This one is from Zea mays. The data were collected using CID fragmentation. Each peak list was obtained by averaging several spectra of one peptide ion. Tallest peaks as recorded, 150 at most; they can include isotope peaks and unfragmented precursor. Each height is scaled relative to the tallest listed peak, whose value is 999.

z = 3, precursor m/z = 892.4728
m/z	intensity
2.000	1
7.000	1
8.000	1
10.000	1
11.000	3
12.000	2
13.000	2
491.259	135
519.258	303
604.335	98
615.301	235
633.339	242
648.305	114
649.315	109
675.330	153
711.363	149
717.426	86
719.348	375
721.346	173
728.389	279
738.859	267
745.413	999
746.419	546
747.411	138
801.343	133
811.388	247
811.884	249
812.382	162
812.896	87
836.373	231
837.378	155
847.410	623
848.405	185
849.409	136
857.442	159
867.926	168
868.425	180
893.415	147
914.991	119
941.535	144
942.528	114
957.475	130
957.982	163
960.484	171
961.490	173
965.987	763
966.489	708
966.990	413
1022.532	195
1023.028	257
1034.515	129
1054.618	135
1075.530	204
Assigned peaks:
491.259 a4+
519.258 b4+
615.301 b5-NH3+
648.305 y6+
675.330 y12++
717.426 a6+
719.348 y7+
728.389 b6-NH3+
745.413 b6+
746.419 b6+ isotope
747.411 b6+ 2nd isotope
811.388 y15++
811.884 y15++ isotope
812.382 y15++ 2nd isotope
812.896 y15++ 3rd isotope
847.410 y8+
848.405 y8+ isotope
849.409 y8+ 2nd isotope
867.926 y16++
868.425 y16++ isotope
941.535 b8+
942.528 b8+ isotope
957.475 y18-NH3++
957.982 y18-NH3++ isotope
960.484 y9+
961.490 y9+ isotope
965.987 y18++
966.489 y18++ isotope
966.990 y18++ 2nd isotope
1022.532 y19++
1023.028 y19++ isotope
1054.618 b9+
Top hit: LNQYLLPVIQGSFQNIQAEVGSEK 90%
Formula: C120H191N31O38
Explained intensity: 79%
Backbone bonds with an ion: 10 of 23